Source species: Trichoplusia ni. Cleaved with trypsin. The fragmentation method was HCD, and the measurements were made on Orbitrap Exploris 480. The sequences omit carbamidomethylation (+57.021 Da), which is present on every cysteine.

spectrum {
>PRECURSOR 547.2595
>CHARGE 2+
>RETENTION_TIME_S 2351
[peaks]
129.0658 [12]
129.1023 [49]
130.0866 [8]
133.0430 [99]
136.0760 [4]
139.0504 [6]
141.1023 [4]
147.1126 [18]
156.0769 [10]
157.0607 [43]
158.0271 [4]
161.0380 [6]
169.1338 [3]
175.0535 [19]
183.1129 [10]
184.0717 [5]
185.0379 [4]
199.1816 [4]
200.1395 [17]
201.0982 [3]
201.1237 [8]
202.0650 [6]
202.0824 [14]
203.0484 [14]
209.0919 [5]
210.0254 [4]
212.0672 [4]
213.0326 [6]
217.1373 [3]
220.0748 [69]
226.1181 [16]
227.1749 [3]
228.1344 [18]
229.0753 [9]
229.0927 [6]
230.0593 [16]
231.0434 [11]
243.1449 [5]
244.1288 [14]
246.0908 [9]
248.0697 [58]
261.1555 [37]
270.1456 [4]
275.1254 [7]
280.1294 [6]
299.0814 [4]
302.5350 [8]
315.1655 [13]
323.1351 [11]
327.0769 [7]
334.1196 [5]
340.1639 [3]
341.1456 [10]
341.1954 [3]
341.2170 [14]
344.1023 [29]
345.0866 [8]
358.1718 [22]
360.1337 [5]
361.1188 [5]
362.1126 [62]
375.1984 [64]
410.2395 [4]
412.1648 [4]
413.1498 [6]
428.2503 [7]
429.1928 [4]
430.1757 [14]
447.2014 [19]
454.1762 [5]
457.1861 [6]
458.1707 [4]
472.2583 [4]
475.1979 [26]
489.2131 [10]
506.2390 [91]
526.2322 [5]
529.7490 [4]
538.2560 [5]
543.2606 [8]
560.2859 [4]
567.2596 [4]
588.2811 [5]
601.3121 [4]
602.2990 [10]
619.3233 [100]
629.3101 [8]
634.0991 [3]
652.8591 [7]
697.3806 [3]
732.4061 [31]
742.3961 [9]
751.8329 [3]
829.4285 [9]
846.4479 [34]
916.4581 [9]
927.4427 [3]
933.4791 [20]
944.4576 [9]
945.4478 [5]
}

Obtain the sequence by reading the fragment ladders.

For precursor m/z 547.2595 and charge 2+: neutral mass 1092.504 Da.

Take water plus a proton (19.018) as the start and read the y series from the C-terminus:
y1 147.1126: +128.0948 = K
y2 261.1555: +114.0429 = N
y3 375.1984: +114.0429 = N
y4 506.2390: +131.0406 = M
y5 619.3233: +113.0843 = L/I
y6 732.4061: +113.0828 = L/I
y7 846.4479: +114.0418 = N
y8 933.4791: +87.0312 = S
Step from the last y ion to MH+: 160.03 = C(+57.02)

b series, read from the N-terminus, starting from a proton (1.007):
b2 248.0697: +247.0624 = a gap (could be C(+57.02) + S, in either order)
b3 362.1126: +114.0429 = N
b4 475.1979: +113.0853 = L/I
b5 588.2811: +113.0832 = L/I

Matched peptide: CSNILMNNK. Calculated mass: 1092.506 Da. The steps do not tell L from I, so the letters chosen there are not shown by the ladders.

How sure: 0.99
Matched peaks:
m/z 129.1023: y1-H2O
m/z 130.0866: y1-NH3
m/z 133.0430: a1
m/z 147.1126: y1
m/z 184.0717: internal SN-H2O
m/z 199.1816: internal IL-CO
m/z 200.1395: internal NI-CO
m/z 201.0982: internal NN-CO
m/z 202.0824: internal SN
m/z 220.0748: a2
m/z 227.1749: internal IL
m/z 228.1344: internal NI
m/z 229.0927: internal NN
m/z 230.0593: b2-H2O
m/z 243.1449: y2-H2O
m/z 244.1288: y2-NH3
m/z 246.0908: internal MN
m/z 248.0697: b2
m/z 261.1555: y2
m/z 315.1655: internal SNI
m/z 334.1196: a3
m/z 341.2170: internal NIL
m/z 344.1023: b3-H2O
m/z 345.0866: b3-NH3
m/z 358.1718: y3-NH3
m/z 360.1337: internal MNN
m/z 362.1126: b3
m/z 375.1984: y3
m/z 428.2503: internal SNIL
m/z 447.2014: a4
m/z 457.1861: b4-H2O
m/z 458.1707: b4-NH3
m/z 472.2583: internal NILM
m/z 475.1979: b4
m/z 489.2131: y4-NH3
m/z 506.2390: y4
m/z 538.2560: p-H2O++
m/z 560.2859: a5
m/z 588.2811: b5
m/z 602.2990: y5-NH3
m/z 619.3233: y5
m/z 732.4061: y6
m/z 829.4285: y7-NH3
m/z 846.4479: y7
m/z 916.4581: y8-NH3
m/z 933.4791: y8